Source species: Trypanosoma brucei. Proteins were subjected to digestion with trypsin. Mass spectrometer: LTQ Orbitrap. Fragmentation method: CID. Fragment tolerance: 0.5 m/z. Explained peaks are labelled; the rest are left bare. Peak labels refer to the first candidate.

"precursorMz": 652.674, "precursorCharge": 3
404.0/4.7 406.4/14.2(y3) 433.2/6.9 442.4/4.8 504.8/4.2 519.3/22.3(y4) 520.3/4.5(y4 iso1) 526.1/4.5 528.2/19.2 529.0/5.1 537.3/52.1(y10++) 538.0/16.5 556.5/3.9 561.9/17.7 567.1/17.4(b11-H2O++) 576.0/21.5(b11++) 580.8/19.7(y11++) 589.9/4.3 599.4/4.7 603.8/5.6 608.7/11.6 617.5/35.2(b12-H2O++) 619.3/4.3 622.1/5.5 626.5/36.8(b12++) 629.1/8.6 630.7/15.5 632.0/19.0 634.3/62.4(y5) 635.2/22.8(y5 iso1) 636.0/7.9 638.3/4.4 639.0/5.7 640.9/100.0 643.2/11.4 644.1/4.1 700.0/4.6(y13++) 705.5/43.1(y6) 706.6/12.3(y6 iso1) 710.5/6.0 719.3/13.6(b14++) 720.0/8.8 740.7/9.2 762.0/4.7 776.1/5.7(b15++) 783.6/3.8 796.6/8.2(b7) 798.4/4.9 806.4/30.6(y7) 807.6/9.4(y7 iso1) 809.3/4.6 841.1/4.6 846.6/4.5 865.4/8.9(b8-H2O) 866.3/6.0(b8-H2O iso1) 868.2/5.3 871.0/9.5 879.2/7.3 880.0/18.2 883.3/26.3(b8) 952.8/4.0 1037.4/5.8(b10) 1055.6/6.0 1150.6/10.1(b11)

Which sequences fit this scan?
TPFIVHTSPGLTADLC(cam)AR
Assignment confidence: firm
Next best: nothing close

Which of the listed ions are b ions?
b7, b8, b10, b11, b12, b14 and b15.

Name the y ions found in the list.
y3, y4, y5, y6, y7, y10, y11 and y13.

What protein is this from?
Uncharacterized protein (Tb05.1P6.770, Q57ZP7), residues 293 to 310.

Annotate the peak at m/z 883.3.
The identity of the m/z 883.3 peak is b8: the first 8 residues (TPFIVHTS), charge 1+.